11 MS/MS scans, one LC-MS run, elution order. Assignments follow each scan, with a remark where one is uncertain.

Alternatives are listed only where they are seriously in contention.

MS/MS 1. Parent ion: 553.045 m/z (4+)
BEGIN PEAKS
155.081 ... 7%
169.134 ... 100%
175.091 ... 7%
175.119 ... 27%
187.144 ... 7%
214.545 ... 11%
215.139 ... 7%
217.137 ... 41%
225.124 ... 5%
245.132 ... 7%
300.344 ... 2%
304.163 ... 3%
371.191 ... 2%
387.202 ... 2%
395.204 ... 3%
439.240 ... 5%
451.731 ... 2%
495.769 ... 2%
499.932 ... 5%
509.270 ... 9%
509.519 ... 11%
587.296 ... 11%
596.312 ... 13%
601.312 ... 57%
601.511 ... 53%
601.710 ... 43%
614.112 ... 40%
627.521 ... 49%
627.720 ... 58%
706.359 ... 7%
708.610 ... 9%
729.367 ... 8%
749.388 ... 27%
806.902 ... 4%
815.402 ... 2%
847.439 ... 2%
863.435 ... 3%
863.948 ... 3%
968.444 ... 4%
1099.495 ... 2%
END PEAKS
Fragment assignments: 175.119 [y1], 225.124 [b2-NH3], 304.163 [y2], 371.191 [b3], 499.932 [y13³⁺], 749.388 [y13²⁺], 806.902 [y14²⁺], 863.435 [y15²⁺]
Proposed sequence: LQELLDPSPQRDSQAVKER
Confidence: 0.90
Intensity explained: 11%
Protein's organism: Mus musculus
Observed mass: 2208.151 Da

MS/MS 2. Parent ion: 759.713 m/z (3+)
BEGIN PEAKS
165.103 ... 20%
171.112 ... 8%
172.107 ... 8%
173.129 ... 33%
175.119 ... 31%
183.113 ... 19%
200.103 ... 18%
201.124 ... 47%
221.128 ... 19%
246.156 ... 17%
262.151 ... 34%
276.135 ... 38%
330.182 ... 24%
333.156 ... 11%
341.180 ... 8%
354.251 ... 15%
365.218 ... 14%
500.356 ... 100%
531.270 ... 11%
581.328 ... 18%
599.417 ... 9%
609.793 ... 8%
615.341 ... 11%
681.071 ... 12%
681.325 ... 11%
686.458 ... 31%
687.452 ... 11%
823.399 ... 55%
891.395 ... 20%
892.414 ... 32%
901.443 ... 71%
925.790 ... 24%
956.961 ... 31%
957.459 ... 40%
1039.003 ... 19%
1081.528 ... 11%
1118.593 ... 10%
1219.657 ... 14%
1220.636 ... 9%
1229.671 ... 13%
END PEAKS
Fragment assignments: 173.129 [a2], 183.113 [b2-H2O], 201.124 [b2], 276.135 [int(FQ)], 330.182 [b3-H2O], 333.156 [int(FQG)], 354.251 [int(PKK)], 500.356 [y4], 599.417 [y5], 615.341 [y11²⁺], 686.458 [y6], 823.399 [y15²⁺], 901.443 [y17²⁺], 956.961 [y18-NH3²⁺], 957.459 [y18-NH3²⁺+i], 1039.003 [y19²⁺], 1229.671 [y11]
Proposed sequence: VTFQGVGDEDGEDEISVPKKK
Confidence: 0.90
Intensity explained: 61%
Protein's organism: Mus musculus
Observed mass: 2276.117 Da

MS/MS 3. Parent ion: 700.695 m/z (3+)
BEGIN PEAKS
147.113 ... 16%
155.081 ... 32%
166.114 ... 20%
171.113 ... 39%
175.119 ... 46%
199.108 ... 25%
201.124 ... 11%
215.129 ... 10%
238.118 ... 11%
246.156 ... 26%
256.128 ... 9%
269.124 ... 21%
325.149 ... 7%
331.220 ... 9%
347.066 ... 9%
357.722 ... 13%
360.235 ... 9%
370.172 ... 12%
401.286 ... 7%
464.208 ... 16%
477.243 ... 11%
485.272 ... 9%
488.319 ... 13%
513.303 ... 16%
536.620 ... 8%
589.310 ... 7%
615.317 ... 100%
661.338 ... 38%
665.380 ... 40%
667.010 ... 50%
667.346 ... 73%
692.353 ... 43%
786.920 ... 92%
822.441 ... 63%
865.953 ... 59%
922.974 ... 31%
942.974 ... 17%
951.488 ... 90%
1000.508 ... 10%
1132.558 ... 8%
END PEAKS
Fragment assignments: 155.081 [int(PG)], 166.114 [y2²⁺], 171.113 [a2], 175.119 [y1], 199.108 [b2], 201.124 [int(IS)], 238.118 [b3-H2O], 256.128 [b3], 269.124 [int(PGN)], 331.220 [y2], 370.172 [b4], 665.380 [y12²⁺], 667.010 [y20³⁺], 667.346 [y20³⁺+i], 786.920 [y15²⁺], 822.441 [y16²⁺], 865.953 [y17²⁺], 922.974 [y18²⁺], 942.974 [y19-NH3²⁺], 951.488 [y19²⁺]
Proposed sequence: TPGNSAGADTLTTGVISPERR
Confidence: 0.90
Intensity explained: 67%
Protein's organism: Mus musculus
Observed mass: 2099.063 Da

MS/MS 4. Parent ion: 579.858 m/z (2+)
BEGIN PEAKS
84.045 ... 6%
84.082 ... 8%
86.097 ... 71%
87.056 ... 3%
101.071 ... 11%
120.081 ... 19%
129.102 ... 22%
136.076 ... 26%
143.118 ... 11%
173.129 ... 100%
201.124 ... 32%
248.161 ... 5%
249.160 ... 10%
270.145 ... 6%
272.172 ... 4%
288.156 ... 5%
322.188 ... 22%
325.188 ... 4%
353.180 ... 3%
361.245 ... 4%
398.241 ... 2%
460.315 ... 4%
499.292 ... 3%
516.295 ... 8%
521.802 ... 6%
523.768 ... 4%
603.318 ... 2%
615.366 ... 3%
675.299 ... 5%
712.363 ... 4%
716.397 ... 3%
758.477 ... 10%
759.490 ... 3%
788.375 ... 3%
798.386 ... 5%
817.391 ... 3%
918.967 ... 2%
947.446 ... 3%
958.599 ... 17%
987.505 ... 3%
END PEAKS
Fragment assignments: 84.045 [imm. Q-NH3], 84.082 [imm. K-NH3], 86.097 [imm. L/I], 101.071 [imm. Q], 129.102 [y1-H2O], 173.129 [a2], 201.124 [b2], 248.161 [y2], 270.145 [b3-H2O], 288.156 [b3], 361.245 [y3], 398.241 [int(GQIV)], 460.315 [y4], 758.477 [y7], 958.599 [y9]
Proposed sequence: TVSLGQIVITK
Confidence: 0.99
Intensity explained: 65%
Protein's organism: Mus musculus
Observed mass: 1157.701 Da

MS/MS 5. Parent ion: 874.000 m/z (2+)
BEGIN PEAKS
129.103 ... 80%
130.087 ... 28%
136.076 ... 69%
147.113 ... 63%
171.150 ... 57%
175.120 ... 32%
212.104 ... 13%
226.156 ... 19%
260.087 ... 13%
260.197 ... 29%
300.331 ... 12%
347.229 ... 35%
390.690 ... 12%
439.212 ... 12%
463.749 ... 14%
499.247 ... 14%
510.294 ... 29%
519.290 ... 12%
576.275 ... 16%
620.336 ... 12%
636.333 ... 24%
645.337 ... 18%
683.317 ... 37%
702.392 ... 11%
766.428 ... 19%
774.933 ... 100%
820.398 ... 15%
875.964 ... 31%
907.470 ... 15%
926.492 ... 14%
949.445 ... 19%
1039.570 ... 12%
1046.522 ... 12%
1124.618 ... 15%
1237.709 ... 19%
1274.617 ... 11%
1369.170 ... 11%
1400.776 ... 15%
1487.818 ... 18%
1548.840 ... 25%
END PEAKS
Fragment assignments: 129.103 [y1-H2O], 130.087 [y1-NH3], 136.076 [imm. Y], 147.113 [y1], 171.150 [a2], 260.197 [y2], 347.229 [y3], 510.294 [y4], 766.428 [y14-NH3²⁺], 774.933 [y14²⁺], 1124.618 [b11], 1237.709 [b12], 1400.776 [b13], 1487.818 [b14]
Proposed sequence: VVPGNRVTIMGIYSIK
Confidence: 0.90
Intensity explained: 57%
Protein's organism: Mus musculus
Observed mass: 1745.985 Da

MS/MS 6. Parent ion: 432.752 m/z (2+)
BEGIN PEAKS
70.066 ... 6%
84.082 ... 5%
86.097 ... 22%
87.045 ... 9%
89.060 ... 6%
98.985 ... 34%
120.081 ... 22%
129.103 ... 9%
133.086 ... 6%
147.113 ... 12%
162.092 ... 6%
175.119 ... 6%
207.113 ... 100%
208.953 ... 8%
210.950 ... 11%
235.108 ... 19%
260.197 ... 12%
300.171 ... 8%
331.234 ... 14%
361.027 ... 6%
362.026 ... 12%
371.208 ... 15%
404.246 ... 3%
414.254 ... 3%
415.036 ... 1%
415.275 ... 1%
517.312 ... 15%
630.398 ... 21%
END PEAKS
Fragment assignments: 84.082 [imm. K-NH3], 86.097 [imm. L/I], 120.081 [imm. F], 129.103 [y1-H2O], 147.113 [y1], 207.113 [a2], 235.108 [b2], 260.197 [y2], 300.171 [int(LW)], 331.234 [y3], 371.208 [int(LWA)], 517.312 [y4], 630.398 [y5]
Proposed sequence: SFLWALK
Confidence: 0.99
Intensity explained: 70%
Protein's organism: Mus musculus
Observed mass: 863.489 Da

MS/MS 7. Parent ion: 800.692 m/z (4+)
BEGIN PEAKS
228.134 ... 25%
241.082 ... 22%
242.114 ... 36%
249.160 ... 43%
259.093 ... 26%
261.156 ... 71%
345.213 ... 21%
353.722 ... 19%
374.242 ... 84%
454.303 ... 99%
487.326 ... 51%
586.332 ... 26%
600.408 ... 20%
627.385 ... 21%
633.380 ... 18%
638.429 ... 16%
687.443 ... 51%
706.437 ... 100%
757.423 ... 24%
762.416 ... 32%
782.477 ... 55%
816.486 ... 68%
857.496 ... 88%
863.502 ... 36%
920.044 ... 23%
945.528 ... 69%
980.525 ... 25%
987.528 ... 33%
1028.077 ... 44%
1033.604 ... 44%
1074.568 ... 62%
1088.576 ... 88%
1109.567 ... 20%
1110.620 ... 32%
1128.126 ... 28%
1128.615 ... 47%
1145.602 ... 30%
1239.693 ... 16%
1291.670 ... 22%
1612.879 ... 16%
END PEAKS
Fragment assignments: 228.134 [int(LN)], 241.082 [int(EE-H2O)], 249.160 [a2], 259.093 [int(EE)], 261.156 [y2], 374.242 [y3], 454.303 [int(LILN)], 487.326 [y4], 600.408 [y5], 633.380 [b5], 638.429 [int(PTKVIV)], 687.443 [y6], 757.423 [b13²⁺], 762.416 [b6], 816.486 [y7], 863.502 [b15²⁺], 920.044 [b16²⁺], 945.528 [y8], 987.528 [b8], 1028.077 [b18²⁺], 1074.568 [y9], 1088.576 [b9], 1128.126 [b20²⁺], 1145.602 [y10], 1291.670 [b23-H2O²⁺]
Proposed sequence: IYSLREPQTPTKVIVLSEAEEESLILNK
Confidence: 0.99
Intensity explained: 66%
Observed mass: 3198.739 Da

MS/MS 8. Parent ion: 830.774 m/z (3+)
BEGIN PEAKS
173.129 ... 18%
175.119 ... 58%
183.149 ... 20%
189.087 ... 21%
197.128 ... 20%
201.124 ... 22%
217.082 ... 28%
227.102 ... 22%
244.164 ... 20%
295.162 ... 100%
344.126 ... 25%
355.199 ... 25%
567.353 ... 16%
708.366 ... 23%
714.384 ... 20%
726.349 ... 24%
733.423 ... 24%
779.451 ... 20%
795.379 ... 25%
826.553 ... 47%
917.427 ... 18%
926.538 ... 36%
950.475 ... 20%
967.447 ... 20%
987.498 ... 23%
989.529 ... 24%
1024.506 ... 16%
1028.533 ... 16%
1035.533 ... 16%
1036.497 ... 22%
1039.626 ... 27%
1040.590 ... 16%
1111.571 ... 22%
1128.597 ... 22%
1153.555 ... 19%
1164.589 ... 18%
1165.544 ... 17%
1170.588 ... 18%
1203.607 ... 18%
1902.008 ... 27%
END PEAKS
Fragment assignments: 175.119 [y1], 295.162 [y5²⁺], 714.384 [b6], 726.349 [y13²⁺], 926.538 [b8], 1039.626 [b9], 1902.008 [b17]
Proposed sequence: IRDESIIVIPSTLAFMDSGNRR
Confidence: 0.60
Observed mass: 2489.300 Da

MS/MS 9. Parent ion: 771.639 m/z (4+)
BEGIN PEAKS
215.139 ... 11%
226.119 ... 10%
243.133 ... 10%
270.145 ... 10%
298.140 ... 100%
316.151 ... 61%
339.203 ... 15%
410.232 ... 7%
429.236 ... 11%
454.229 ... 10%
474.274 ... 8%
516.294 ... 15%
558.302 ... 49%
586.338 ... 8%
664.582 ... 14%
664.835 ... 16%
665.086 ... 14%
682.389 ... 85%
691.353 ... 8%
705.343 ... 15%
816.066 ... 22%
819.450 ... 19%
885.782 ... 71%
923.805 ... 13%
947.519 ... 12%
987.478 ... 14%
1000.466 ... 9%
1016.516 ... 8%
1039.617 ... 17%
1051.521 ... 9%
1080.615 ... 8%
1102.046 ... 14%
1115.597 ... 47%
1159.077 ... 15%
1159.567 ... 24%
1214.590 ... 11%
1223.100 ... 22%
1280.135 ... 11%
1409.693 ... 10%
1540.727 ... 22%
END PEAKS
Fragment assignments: 226.119 [int(PQ)], 298.140 [b3-H2O], 316.151 [b3], 339.203 [int(PLQ)], 410.232 [y9²⁺], 429.236 [b4], 454.229 [int(PLQD)], 558.302 [y12²⁺], 682.389 [y8], 819.450 [y9], 885.782 [y25³⁺], 1115.597 [y12], 1159.077 [y22²⁺], 1214.590 [y23-NH3²⁺], 1223.100 [y23²⁺]
Proposed sequence: DSLLPLQDTAYRYPGFMPQAHPGLGGGPK
Confidence: 0.90
Intensity explained: 62%
Protein's organism: Mus musculus
Observed mass: 3082.527 Da

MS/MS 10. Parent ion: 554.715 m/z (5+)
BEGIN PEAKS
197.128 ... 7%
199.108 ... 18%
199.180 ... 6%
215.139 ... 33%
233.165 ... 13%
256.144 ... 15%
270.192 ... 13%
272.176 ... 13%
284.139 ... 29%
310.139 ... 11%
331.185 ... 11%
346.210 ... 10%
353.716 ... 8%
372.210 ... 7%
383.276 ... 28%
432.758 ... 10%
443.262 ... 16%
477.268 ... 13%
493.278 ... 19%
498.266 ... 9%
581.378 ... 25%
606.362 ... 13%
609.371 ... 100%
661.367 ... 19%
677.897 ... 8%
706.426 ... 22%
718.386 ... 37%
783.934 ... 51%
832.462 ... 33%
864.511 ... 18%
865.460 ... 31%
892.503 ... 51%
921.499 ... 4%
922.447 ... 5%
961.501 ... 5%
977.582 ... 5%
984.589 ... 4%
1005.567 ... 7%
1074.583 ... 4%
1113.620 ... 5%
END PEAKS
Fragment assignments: 197.128 [int(IT-H2O)], 199.108 [int(TP)], 215.139 [int(IT)], 256.144 [int(PW-CO)], 270.192 [b2], 284.139 [int(PW)], 310.139 [int(PPD)], 346.210 [y3], 353.716 [b6²⁺], 372.210 [y6²⁺], 383.276 [b3], 493.278 [y4], 581.378 [a5], 606.362 [y5], 609.371 [b5], 677.897 [y11²⁺], 706.426 [b6], 783.934 [y13²⁺], 832.462 [y14²⁺], 864.511 [a7], 892.503 [b7], 984.589 [y8], 1005.567 [b17-NH3²⁺]
Proposed sequence: IRIPEPWITPPDLQEKIHIFAQK
Confidence: 0.99
Intensity explained: 72%
Protein's organism: Mus musculus
Observed mass: 2768.539 Da

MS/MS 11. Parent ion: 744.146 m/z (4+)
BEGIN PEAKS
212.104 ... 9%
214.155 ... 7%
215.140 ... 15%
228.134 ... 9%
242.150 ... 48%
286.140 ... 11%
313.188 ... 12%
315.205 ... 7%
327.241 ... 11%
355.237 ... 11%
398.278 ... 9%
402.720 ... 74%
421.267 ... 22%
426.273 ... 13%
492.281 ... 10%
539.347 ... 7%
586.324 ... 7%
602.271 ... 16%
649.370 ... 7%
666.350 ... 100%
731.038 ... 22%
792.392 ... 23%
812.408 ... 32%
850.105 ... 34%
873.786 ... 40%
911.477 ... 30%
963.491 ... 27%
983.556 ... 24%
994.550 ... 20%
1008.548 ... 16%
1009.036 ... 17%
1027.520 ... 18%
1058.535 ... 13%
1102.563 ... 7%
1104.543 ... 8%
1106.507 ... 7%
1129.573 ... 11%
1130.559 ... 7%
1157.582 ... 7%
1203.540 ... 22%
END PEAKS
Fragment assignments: 214.155 [a3], 215.140 [int(TI)], 242.150 [b3], 327.241 [a4], 355.237 [b4], 398.278 [a5], 402.720 [y7²⁺], 426.273 [b5], 666.350 [y12²⁺], 731.038 [y19³⁺], 792.392 [y14²⁺], 812.408 [y21³⁺], 850.105 [y22³⁺], 873.786 [y23³⁺], 911.477 [y24³⁺], 963.491 [y17²⁺], 1027.520 [y18²⁺], 1104.543 [y10-NH3]
Proposed sequence: AGLLALMLHQTIQHDPLTTDLRSSADR
Confidence: 0.90
Intensity explained: 66%
Protein's organism: Mus musculus
Observed mass: 2972.555 Da

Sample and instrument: Species of origin: Mus musculus. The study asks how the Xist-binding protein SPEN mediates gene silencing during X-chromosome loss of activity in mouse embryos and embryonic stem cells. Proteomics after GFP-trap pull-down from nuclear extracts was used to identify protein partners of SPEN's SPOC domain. Sample details: material: nuclear extract; extract: GFP-trap immunoprecipitate. The enzyme used for digestion was trypsin. Run on Q Exactive HF-X, fragmented with HCD.